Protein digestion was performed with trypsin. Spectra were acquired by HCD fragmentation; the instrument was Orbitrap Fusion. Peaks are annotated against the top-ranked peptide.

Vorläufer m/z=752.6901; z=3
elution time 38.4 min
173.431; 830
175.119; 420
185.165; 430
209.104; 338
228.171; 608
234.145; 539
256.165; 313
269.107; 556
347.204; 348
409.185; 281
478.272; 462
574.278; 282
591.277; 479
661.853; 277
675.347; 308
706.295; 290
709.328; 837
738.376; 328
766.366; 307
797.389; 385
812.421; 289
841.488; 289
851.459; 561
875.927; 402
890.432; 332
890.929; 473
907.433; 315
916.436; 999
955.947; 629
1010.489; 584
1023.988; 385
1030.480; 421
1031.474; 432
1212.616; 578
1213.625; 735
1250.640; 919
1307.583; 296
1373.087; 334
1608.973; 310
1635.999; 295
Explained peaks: y1 at 175.119, y3 at 347.204, y5 at 591.277, y6 at 706.295, y8 at 916.436, y9 at 1030.480, b2 at 209.104, b4 at 409.185, b7 at 709.328, y9 M+1 at 1031.474
Candidate: AHAESVNLQFENPLDEN(deam)TAR
Confidence: fairly confident
Lower-ranked matches: none close
Mods: deamidation on N17; Precursor error: +1.3 ppm; Bond coverage: 9 of 19; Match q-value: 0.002; Measured neutral mass: 2255.048 Da; Order not shown by the fragments: A1-H2, A3-E4, S5-N7, L8-E11, P13-L14, E16-N17, T18-A19